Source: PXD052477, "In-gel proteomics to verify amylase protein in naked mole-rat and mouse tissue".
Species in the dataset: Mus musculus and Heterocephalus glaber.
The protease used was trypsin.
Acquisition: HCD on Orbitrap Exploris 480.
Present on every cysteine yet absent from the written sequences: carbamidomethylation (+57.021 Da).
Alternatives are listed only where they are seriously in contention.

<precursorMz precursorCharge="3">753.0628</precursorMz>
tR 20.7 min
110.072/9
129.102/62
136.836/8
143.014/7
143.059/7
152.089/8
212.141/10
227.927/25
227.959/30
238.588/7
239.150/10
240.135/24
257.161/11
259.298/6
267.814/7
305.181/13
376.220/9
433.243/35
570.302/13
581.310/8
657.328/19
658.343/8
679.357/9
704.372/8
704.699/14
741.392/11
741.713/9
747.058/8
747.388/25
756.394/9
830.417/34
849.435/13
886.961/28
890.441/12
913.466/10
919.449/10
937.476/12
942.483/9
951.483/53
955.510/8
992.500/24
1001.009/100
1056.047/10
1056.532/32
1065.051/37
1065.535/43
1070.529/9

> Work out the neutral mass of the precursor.
Neutral mass = 3 × (m/z − 1.00728) = 2256.167 Da.

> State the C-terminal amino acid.
It is lysine (K).

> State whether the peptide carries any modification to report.
No modification to report.

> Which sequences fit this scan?
KQVEIAQREGAQYVSHGATGK
Assignment confidence: 99%

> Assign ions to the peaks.
Imm-H = 110.072, y(1)-H2O+ = 129.102, b(2)-H2O+ = 239.150, b(2)-NH3+ = 240.135, b(2)+ = 257.161, y(3)+ = 305.181, y(4)+ = 376.220, y(5)+ = 433.243, y(6)+ = 570.302, y(7)+ = 657.328, precursor-H2O+++ = 747.058, precursor-NH3+++ = 747.388, y(8)+ = 756.394, y(16)++ = 830.417, y(17)++ = 886.961, y(9)+ = 919.449, y(18)-H2O++ = 942.483, y(18)++ = 951.483, y(19)-NH3++ = 992.500, y(19)++ = 1001.009, b(20)++ = 1056.047, y(20)-NH3++ = 1056.532, y(20)++ = 1065.051

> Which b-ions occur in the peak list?
b2 and b20.

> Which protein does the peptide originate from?
Argininosuccinate synthase (GW7_16540, G5AMV5, Heterocephalus glaber), residues 151 to 171 (other genes whose proteins hold it: 1).

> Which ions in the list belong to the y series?
y3, y4, y5, y6, y7, y8, y9, y16, y17, y18, y19 and y20.

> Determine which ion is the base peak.
At m/z 1001.009 the ion is y(19)++, which denotes the last 19 residues (VEIAQREGAQYVSHGATGK), charge 2+.